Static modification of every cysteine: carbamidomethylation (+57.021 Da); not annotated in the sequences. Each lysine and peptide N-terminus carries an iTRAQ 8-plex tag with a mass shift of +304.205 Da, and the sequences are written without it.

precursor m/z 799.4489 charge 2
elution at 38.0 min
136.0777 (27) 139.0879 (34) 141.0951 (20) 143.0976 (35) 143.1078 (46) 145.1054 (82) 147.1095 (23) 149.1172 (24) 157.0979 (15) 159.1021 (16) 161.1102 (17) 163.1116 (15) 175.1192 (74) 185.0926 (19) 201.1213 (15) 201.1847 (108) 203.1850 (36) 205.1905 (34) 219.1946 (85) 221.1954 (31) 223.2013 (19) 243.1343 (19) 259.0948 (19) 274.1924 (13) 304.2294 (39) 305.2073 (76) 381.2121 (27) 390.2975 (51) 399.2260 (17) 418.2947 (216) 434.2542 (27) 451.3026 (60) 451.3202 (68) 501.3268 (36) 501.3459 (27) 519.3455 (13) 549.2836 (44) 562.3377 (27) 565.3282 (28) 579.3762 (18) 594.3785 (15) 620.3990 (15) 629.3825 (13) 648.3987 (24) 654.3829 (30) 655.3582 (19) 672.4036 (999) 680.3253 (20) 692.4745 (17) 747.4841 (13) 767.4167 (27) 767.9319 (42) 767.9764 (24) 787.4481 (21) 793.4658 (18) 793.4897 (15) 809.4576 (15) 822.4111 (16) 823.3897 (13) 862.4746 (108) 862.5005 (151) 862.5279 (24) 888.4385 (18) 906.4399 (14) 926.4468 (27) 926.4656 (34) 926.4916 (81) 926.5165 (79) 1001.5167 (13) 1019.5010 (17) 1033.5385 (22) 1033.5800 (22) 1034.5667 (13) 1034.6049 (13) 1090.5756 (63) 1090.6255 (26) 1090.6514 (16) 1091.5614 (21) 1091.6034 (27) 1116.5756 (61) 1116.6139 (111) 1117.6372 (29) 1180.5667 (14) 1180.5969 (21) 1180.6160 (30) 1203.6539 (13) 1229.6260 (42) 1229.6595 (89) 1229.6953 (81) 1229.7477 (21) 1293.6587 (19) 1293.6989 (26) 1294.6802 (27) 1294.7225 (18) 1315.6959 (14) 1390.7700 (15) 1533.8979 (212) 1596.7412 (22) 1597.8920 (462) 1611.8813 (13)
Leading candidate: IM[Oxidation]FVDPSLTVR, 95%
Chemical formula: C65[13C]7H120N17[15N]O20S; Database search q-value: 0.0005; Source protein: Anterior gradient 2, protein disulphide isomerase family member (AGR2, A0ABI7W0Z2); Organism: Felis catus; Neutral mass: 1596.883 Da; Order taken from the database: F3-D5, P6-T9
Peak labels:
  175.1192 y1
  274.1924 y2
  390.2975 a1
  399.2260 internal PSLT
  418.2947 b1
  565.3282 b2
  648.3987 b3-CH4SO
  654.3829 y6-H2O
  672.4036 y6
  793.4658 b4-H2O
  862.5005 b5-CH4SO
  926.4916 b5
  1033.5800 y9
  1180.5969 y10
  1597.8920 p

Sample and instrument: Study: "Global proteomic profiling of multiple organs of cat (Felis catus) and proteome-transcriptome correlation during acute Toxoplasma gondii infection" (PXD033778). The sample originates from Felis catus. The digesting enzyme was trypsin. Data were collected on TripleTOF 5600.